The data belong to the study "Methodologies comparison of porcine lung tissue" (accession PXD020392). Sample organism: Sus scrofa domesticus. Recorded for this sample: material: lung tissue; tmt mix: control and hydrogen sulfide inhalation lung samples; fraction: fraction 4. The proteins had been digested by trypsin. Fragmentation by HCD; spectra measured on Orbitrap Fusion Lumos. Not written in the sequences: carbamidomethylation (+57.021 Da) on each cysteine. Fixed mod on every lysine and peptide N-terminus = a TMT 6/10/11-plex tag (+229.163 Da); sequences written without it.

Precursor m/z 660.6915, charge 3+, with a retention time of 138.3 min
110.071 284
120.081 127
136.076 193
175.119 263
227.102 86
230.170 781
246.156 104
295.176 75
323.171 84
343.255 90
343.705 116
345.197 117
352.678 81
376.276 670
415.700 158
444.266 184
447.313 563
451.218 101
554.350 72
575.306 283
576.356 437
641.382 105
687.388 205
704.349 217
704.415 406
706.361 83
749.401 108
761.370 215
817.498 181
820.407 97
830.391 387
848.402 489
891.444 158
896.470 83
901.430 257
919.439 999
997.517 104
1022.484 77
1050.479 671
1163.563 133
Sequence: DVMEGSAMLIQEAK (prob. 99%)
Elemental formula: C79[13C]8H148N18[15N]2O27S2; Mass error: +2.7 ppm; Bonds covered: 13 of 13; Residues the ladder does not order: none
Assignments:
919.44 → b7
230.17 → intact tag
1050.48 → b8
376.28 → y1
447.31 → y2
848.40 → b6
576.36 → y3
704.42 → y4
830.39 → b6-H2O
575.31 → b3
901.43 → b7-H2O
704.35 → b4
761.37 → b5
687.39 → y4-NH3
444.27 → b2
817.50 → y5
891.44 → a7
1163.56 → b9
345.20 → b1
343.71 → y4-H2O 2+
820.41 → a6
1022.48 → a8